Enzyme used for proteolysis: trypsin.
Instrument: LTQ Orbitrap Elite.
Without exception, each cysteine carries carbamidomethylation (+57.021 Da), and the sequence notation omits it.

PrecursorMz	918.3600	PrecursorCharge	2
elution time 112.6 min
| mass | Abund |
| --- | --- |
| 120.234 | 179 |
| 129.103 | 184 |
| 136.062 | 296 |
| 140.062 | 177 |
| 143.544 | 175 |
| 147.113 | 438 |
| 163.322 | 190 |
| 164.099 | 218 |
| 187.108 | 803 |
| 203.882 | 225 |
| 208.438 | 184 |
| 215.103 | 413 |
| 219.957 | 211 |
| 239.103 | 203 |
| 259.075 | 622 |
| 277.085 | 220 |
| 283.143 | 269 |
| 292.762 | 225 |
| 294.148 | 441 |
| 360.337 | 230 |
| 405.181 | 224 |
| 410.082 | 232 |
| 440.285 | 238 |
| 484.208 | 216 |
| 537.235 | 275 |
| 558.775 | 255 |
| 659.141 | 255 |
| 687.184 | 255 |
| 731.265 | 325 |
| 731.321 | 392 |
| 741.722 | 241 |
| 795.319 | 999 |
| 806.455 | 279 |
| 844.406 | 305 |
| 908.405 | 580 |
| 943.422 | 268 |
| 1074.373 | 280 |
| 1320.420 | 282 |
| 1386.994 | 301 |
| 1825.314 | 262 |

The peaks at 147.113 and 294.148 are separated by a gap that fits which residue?
Between the peaks lies a gap of 147.035, matching methionine (M) with oxidation, for which the residue mass is 147.035.

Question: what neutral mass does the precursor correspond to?
With 1.00728 as the proton mass, (m/z − 1.00728) × 2 = 1834.705 Da.

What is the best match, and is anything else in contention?
DVEM(+15.99)GNS(+79.97)VIEENEM(+15.99)K - very high

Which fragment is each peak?
129.103 [y1-H2O], 147.113 [y1], 187.108 [a2], 215.103 [b2], 294.148 [y2], 405.181 [y3-H2O], 537.235 [y4], 731.265 [b7-H3PO4], 731.321 [y6-CH4SO], 795.319 [y6], 844.406 [y7-CH4SO], 908.405 [y7], 943.422 [b9-H3PO4]

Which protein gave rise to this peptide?
Excitatory amino acid transporter 1 (Slc1a3, P56564), residues 506 to 520.

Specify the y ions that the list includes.
y1, y2, y4, y6 and y7.